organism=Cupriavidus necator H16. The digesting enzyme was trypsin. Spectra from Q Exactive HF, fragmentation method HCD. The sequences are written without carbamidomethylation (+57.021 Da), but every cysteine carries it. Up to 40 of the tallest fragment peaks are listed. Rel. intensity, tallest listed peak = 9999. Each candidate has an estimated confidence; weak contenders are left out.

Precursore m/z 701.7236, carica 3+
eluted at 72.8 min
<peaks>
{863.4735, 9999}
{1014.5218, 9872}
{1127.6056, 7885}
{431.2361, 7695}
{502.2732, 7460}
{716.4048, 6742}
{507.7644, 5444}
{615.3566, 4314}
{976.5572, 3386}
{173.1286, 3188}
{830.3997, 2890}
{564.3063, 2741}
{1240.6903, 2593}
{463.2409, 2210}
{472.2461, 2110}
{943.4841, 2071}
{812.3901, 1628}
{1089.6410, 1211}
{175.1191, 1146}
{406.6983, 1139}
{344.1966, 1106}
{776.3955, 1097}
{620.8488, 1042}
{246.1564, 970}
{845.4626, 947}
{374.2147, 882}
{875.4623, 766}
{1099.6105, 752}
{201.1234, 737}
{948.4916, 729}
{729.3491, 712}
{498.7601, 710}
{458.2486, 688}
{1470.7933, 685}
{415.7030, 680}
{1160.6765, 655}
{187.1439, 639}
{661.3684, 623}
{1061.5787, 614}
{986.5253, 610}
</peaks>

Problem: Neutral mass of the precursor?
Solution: Computed: 2102.149 Da. Method: (m/z − 1.00728) × 3.

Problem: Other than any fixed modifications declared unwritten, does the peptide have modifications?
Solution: No.

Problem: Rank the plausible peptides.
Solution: NRITDETLALLFTLAGQAR (99%)

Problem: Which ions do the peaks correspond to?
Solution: 175.1191 [y1], 246.1564 [y2], 374.2147 [y3], 406.6983 [b7-H2O++], 415.7030 [b7++], 431.2361 [y4], 463.2409 [b8-H2O++], 472.2461 [b8++], 498.7601 [b9-H2O++], 502.2732 [y5], 507.7644 [b9++], 564.3063 [b10++], 615.3566 [y6], 620.8488 [b11++], 716.4048 [y7], 729.3491 [b6], 812.3901 [b7-H2O], 830.3997 [b7], 845.4626 [y8-H2O], 863.4735 [y8], 943.4841 [b8], 976.5572 [y9], 986.5253 [a9], 1014.5218 [b9], 1089.6410 [y10], 1099.6105 [a10], 1127.6056 [b10], 1160.6765 [y11], 1240.6903 [b11], 1470.7933 [b13-H2O]

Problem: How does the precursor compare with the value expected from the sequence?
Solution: The m/z calculates to 701.7234, so the error is +0.3 ppm.

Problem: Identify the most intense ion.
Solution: m/z 863.4735 = y8; the last 8 residues (FTLAGQAR), charge 1+.